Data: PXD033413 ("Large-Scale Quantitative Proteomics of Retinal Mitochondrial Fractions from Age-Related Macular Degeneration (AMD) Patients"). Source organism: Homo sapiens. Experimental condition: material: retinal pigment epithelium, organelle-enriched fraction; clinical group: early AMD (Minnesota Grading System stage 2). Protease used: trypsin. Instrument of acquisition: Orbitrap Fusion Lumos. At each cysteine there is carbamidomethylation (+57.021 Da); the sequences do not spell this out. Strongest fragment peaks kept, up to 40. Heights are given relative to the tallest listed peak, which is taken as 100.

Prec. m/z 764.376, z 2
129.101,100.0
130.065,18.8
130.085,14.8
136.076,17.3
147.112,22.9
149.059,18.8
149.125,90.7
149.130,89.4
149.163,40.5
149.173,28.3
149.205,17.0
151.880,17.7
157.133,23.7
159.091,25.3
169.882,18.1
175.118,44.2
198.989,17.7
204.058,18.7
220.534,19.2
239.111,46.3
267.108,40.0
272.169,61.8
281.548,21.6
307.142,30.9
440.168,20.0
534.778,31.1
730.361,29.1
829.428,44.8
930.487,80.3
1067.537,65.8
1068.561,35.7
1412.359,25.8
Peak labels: y1 175.118, y2 272.169, y6 730.361, y7 829.428, y8 930.487, y9 1067.537
Ranking:
* MSEIHTVLSEEPR: 99%
Mods: none
Matched intensity: 28%
Protein match: Rho GTPase-activating protein 5 (ARHGAP5, Q13017)
Location: 515-527
Organism: Homo sapiens
Observed mass: 1526.737 Da
Order taken from the database: M1-I4, L8-E11